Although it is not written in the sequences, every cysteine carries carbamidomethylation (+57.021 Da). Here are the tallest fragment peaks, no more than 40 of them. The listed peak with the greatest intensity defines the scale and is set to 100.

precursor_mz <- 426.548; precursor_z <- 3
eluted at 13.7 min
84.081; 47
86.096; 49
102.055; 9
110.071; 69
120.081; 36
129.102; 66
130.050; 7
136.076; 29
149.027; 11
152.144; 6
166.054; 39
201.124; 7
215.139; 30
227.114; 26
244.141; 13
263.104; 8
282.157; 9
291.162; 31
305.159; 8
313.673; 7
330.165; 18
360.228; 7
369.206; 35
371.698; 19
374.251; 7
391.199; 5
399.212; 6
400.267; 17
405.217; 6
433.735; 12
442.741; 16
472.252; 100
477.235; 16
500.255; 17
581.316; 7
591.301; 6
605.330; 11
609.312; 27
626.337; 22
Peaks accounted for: 472.252 [b4] | 110.071 [imm. H] | 86.096 [imm. L/I] | 84.081 [imm. K-NH3] | 166.054 [y1] | 120.081 [imm. F] | 369.206 [b6++] | 215.139 [y2-CH4SO] | 609.312 [b5] | 227.114 [b2-NH3] | 330.165 [y3-CH4SO] | 500.255 [b8++] | 477.235 [y4-CH4SO] | 442.741 [b7++] | 244.141 [b2] | 433.735 [b7-H2O++] | 605.330 [y5-CH4SO] | 102.055 [y1-CH4SO] | 305.159 [b5++] | 263.104 [int(FD)] | 581.316 [a5] | 591.301 [b5-H2O] | 405.217 [precursor-CH4SO+++] | 391.199 [int(KFD)]
Putative peptide: SRIDHKFDLM(ox)
Reliability: 0.99
Other contenders: none
Modified residues: oxidation on M10 | Chemical formula: C55H88N16O17S | Intensity explained: 71% | Cleavages seen: 7 of 9 | Measured neutral mass: 1276.622 Da | Order taken from the database: S1-R2, I3-D4

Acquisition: Organism of origin: Medicago x varia. No protease was added before measurement.